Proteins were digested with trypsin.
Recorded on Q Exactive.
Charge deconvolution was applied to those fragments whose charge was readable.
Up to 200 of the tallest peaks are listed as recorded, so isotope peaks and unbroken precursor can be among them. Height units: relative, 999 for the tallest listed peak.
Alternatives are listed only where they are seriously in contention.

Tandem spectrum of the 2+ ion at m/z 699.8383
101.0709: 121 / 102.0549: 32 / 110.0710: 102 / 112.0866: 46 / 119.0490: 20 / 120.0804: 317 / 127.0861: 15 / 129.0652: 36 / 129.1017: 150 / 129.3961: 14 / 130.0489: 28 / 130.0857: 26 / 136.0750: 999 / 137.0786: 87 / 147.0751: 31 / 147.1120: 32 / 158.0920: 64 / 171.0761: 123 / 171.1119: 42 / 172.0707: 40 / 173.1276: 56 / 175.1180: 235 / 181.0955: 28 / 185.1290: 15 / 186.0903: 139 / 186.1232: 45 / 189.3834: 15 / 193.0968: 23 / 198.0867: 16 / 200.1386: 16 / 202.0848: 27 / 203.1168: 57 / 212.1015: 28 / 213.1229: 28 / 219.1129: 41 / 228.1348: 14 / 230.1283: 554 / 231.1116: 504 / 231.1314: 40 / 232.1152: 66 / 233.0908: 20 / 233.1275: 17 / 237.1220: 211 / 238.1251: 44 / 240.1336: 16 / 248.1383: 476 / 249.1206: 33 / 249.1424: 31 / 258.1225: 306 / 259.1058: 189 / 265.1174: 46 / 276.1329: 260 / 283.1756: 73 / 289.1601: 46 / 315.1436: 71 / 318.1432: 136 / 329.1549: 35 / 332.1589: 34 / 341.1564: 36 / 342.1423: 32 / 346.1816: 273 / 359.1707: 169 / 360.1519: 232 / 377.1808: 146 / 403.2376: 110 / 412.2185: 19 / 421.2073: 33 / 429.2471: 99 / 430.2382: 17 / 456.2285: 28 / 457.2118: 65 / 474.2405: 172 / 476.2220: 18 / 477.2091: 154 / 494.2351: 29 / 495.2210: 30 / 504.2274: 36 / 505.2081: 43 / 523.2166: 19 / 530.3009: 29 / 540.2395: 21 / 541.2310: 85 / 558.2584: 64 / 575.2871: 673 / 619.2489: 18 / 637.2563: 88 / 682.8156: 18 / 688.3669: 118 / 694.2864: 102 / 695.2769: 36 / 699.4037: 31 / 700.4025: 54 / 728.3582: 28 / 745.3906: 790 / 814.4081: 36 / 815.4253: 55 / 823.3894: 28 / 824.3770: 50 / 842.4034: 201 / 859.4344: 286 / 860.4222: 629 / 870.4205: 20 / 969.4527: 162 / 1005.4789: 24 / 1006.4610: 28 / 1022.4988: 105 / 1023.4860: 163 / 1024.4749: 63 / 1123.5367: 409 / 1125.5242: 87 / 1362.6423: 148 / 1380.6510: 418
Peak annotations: 101.0709 = a1; 112.0866 = R-NH3 immonium; 120.0804 = F immonium; 136.0750 = Y immonium; 137.0786 = Y immonium 13C; 158.0920 = y1-NH3; 171.1119 = int(GI); 172.0707 = int(NG); 175.1180 = y1; 231.1116 = int(FT-H2O); 232.1152 = int(FT-H2O) 13C; 237.1220 = int(TY-CO); 238.1251 = int(TY-CO) 13C; 248.1383 = a2; 249.1206 = int(FT); 249.1424 = a2 13C; 258.1225 = b2-H2O; 259.1058 = b2-NH3; 265.1174 = int(TY); 276.1329 = b2; 289.1601 = y2; 329.1549 = y3-NH3; 346.1816 = y3; 359.1707 = b3-H2O; 360.1519 = b3-NH3; 377.1808 = b3; 456.2285 = y4-H2O; 457.2118 = y4-NH3; 474.2405 = y4; 523.2166 = b4-NH3; 540.2395 = b4; 558.2584 = y5-NH3; 575.2871 = y5; 637.2563 = b5-NH3; 688.3669 = y6; 694.2864 = b6-NH3; 728.3582 = y7-NH3; 745.3906 = y7; 842.4034 = y8-NH3; 859.4344 = y8; 1005.4789 = y9-NH3; 1022.4988 = y9; 1123.5367 = y10
Candidates: {"QFTYNGITQGNR": "firm"}
Modifications: none; Elemental formula: C60H91N19O20; Monoisotopic mass: 1397.6688 Da; Mass error: -4.8 ppm; Matched intensity: 62%; Cleavages seen: 10 of 11; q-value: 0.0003; Observed mass: 1397.662 Da